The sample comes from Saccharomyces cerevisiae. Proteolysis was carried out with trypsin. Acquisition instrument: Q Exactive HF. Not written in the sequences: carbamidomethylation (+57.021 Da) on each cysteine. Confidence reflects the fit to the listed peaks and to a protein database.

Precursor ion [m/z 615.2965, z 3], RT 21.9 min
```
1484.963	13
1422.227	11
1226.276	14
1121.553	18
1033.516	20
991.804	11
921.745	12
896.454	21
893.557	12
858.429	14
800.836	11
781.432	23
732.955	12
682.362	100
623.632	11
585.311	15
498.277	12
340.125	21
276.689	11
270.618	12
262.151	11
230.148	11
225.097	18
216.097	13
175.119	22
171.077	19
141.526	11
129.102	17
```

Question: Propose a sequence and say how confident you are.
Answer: NTGSNLHSHDVPSHVSR 99%

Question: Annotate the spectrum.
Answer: 175.119 [y1 +R], 262.151 [y2 +S], 498.277 [y4 +HV], 585.311 [y5 +S], 682.362 [y6 +P], 781.432 [y7 +V], 896.454 [y8 +D], 1033.516 [y9 +H], 216.097 [b2 +NT], 225.097 [int HS], 340.125 [int SHD]

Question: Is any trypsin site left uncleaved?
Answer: The peptide contains none.